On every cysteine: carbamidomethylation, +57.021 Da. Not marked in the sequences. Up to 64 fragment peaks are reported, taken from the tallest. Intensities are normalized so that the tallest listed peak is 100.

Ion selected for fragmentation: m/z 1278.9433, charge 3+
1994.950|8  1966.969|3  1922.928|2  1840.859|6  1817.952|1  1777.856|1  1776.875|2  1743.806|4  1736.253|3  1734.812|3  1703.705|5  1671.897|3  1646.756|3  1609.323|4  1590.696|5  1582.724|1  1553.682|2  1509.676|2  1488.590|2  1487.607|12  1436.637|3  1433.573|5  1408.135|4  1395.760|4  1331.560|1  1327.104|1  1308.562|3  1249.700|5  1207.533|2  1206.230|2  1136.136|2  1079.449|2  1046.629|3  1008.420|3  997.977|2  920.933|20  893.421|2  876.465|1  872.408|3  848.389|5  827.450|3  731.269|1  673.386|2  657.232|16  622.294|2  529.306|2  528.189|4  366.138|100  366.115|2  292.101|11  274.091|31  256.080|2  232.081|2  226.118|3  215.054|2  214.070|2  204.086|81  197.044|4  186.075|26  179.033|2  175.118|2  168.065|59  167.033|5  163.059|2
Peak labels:
y1: 175.118
y5: 622.294
b8: 827.450
y7: 848.389
y15++: 872.408
y16++: 920.933
b20++: 997.977
y8: 1008.420
y9: 1079.449
y34+++: 1206.230
y11: 1308.562
y29++: 1582.724
y14: 1646.756
y15: 1743.806
y16: 1840.859
b20: 1994.950
Rank 1: AFPQLGGRPGPEGEGSLESQPPPLQTQACPESSCLR (90%)
Modified residues: only the fixed ones; Elemental formula: C162H256N48O56S2; Error: -0.5 ppm; Bond coverage: 12 of 35; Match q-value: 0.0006; Observed mass: 3833.808 Da; Order taken from the database: A1-F2, P3-G7, P9-Q20, P23-Q25, T26-Q27, P30-E31, S32-L35

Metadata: Cleavage enzyme: trypsin. The technique used to fragment the peptides was HCD.